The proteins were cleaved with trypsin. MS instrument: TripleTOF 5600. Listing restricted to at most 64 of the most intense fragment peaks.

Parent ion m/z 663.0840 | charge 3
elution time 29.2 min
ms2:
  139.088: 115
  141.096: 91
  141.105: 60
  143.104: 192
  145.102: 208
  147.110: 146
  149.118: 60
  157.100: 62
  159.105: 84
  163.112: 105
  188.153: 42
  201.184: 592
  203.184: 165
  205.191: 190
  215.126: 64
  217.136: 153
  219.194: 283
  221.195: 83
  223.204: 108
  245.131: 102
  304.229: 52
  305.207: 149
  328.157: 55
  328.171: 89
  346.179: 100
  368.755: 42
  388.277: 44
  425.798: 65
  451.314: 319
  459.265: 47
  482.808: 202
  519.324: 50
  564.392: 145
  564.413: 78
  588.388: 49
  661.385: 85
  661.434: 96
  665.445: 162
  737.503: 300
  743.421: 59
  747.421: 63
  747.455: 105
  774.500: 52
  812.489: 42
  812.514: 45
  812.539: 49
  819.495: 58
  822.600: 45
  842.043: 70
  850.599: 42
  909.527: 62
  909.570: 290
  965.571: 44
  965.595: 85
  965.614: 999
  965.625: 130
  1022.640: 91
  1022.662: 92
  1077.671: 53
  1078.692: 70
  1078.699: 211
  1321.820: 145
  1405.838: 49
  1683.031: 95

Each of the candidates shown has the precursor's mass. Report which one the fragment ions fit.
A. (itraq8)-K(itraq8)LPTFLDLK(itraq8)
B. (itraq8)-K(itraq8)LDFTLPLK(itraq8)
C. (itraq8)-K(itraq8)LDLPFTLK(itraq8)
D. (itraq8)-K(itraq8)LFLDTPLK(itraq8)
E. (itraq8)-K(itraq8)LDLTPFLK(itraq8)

The answer is C. Match counts for b and y ions: 5 for A, 7 for B, 12 for C, 5 for D and 9 for E.

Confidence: 99%
What each peak is: 451.314 = y(1); 737.503 = b(1); 909.570 = y(5); 1078.699 = b(4); 665.445 = y(3); 564.392 = y(2); 965.625 = b(3); 1022.662 = y(6); 425.798 = b(2)++; 1405.838 = b(7)-H2O; 588.388 = b(5)++; 812.514 = y(4); 822.600 = a(2); 850.599 = b(2)